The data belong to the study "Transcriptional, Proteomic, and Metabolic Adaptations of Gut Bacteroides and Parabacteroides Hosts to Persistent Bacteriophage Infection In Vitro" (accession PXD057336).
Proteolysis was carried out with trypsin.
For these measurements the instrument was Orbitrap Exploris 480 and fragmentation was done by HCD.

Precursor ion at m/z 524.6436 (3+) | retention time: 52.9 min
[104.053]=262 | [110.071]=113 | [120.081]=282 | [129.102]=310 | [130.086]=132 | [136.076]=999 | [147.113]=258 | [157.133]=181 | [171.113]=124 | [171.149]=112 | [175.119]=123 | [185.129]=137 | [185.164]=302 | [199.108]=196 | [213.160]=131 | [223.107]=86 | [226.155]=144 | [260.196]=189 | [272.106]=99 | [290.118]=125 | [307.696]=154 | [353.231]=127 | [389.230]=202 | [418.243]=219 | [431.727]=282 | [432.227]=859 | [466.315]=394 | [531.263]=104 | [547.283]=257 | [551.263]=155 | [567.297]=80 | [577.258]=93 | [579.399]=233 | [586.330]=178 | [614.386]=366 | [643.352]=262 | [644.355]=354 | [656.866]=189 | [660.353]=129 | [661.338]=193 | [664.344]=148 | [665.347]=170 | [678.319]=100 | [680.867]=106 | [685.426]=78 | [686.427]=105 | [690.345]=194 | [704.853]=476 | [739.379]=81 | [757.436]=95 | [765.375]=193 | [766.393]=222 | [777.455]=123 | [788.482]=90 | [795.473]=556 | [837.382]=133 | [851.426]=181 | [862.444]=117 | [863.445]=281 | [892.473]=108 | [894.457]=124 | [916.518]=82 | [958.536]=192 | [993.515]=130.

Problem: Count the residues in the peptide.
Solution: Residues: 13.

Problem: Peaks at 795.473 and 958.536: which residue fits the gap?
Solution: The spacing of 163.063 matches tyrosine (Y), whose residue mass is 163.063.

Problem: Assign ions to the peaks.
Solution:
y1-H2O	129.10
y1-NH3	130.09
Y immonium	136.08
y1	147.11
y2	260.20
y5(2+)	307.70
b3	353.23
y6(2+)	389.23
b4	466.32
b5	579.40
y5	614.39
b11(2+)	656.87
y6	777.46
b7	795.47
y7	892.47
b8	958.54
y8	993.52

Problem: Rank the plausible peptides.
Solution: RPVILTDYPKEIK
Probability: 0.99

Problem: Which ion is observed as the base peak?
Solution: The peak at m/z 136.076 is assigned to Y immonium, which represents the immonium ion of tyrosine.